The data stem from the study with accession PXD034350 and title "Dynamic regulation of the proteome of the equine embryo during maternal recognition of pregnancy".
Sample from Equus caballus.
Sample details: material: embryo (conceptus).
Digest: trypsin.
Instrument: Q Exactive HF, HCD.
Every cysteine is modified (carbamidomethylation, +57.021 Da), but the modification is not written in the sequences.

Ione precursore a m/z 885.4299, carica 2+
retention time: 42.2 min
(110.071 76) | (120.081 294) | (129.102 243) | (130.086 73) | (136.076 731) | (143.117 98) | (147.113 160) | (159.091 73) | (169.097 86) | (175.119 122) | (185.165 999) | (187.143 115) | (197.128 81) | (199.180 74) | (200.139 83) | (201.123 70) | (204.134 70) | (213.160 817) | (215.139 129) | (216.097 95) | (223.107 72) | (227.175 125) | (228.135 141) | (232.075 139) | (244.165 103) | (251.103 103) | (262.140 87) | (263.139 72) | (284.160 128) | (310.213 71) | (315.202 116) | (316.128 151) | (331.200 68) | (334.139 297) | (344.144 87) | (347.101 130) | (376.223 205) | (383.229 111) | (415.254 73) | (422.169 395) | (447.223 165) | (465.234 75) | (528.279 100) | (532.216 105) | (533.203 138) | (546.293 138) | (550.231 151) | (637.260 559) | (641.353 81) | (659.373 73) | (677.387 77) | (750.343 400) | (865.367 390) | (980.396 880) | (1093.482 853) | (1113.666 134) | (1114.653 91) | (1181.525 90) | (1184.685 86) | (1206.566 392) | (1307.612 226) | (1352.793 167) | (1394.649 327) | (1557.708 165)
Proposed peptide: LVYSTLIDDLSQCDK, 99%
Modified residues: only the fixed ones
Theoretical neutral mass: 1768.8553 Da
Error: -5.7 ppm
Matched intensity: 75%
Cleavages seen: 13 of 14
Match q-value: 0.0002
Identified fragments:
y1 147.113
y2 262.140
y3 422.169
y4 550.231
y5 637.260
y6 750.343
y7 865.367
y8 980.396
y9 1093.482
y10 1206.566
y11 1307.612
y12 1394.649
y13 1557.708
b2 213.160
b3 376.223
b6 677.387
y1-18 129.102
y1-17 130.086
y4-18 532.216
y4-17 533.203
b5-18 546.293
b6-18 659.373
a2 185.165
internal-TL-28 187.143
internal-TL-18 197.128
internal-LI-28 199.180
internal-LS 201.123
internal-TL 215.139
internal-SQ 216.097
internal-YS-28 223.107
internal-LI 227.175
internal-YS 251.103
internal-VY 263.139
internal-IDD 344.144
internal-STLI 415.254
internal-YSTL 465.234
imm. Y 136.076